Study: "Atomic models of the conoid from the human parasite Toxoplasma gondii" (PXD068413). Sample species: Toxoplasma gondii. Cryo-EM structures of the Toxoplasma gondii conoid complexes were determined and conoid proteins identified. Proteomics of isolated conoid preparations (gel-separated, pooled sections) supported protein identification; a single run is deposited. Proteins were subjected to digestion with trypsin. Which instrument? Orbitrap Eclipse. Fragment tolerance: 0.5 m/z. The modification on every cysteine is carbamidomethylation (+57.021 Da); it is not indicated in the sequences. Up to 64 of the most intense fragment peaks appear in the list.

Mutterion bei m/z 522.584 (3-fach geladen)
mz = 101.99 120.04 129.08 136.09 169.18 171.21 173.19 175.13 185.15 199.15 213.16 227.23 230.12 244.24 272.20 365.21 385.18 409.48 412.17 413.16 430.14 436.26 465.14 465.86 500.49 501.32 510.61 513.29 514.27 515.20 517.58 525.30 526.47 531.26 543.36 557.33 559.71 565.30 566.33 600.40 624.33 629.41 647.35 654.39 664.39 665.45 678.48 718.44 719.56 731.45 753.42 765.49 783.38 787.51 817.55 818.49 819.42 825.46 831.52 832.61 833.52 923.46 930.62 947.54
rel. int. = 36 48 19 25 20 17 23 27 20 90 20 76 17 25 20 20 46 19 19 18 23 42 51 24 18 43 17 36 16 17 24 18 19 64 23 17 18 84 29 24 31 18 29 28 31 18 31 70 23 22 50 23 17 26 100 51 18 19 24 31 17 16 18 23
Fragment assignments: 365.21 is y3 +M[Oxidation]AK | 436.26 is y4 +A | 565.30 is y5 +E | 664.39 is y6 +V | 765.49 is y7 +T | 430.14 is b4 | 543.36 is b5 +L | 501.32 is b9++ | 129.08 is y1-H2O | 647.35 is y6-NH3 | 199.15 is b2-NH3 | 412.17 is b4-H2O | 525.30 is b5-H2O | 654.39 is b6-H2O | 566.33 is y5 isotope
Putative peptide: QSDVLEETVEAM[Oxidation]AK
Confidence: almost certain, 99%
Lower-ranked matches: none
Modified residues: oxidation on M12 | Elemental formula: C64H108N16O27S | Bonds covered: 7 of 13 | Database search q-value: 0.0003 | Protein match: PH domain-containing protein (TGME49_208340, S8GKP6) | Position in protein: 941-954 | Protein's organism: Toxoplasma gondii | Observed mass: 1564.730 Da | Stretches of unproven order: Q1-V4, M12-K14